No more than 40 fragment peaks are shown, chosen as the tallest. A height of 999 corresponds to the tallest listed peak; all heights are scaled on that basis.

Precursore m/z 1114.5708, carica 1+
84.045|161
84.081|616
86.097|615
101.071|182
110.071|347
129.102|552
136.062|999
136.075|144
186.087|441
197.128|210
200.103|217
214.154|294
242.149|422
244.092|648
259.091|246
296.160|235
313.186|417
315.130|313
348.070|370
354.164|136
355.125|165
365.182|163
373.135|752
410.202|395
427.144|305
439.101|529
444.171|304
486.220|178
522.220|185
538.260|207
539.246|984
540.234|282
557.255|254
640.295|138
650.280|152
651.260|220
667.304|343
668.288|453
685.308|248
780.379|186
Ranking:
1) QLANEEIAQV | 90%
Modified residues: none
Mass error: -2.8 ppm
Bond coverage: 3 of 9
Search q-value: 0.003
Protein: Transforming acidic coiled-coil-containing protein 3 (TACC3, Q9Y6A5)
Location: 776-785
Taxon: Homo sapiens
Order not fixed by the main ion series: Q1-L2, N4-E6, I7-V10
Fragment assignments: 242.149 -> b2; 313.186 -> b3; 685.308 -> b6; 538.260 -> b5-18; 539.246 -> b5-17; 667.304 -> b6-18; 668.288 -> b6-17; 780.379 -> b7-18; 101.071 -> a1; 214.154 -> a2; 315.130 -> int ANE; 355.125 -> int NEE-18; 373.135 -> int NEE; 444.171 -> int ANEE; 486.220 -> int NEEI; 84.045 -> immonium E-18; 86.097 -> immonium L/I

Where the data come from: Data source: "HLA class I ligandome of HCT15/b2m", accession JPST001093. Organism of origin: Homo sapiens. Prep note: protease digestion skipped. Acquisition was done on Q Exactive.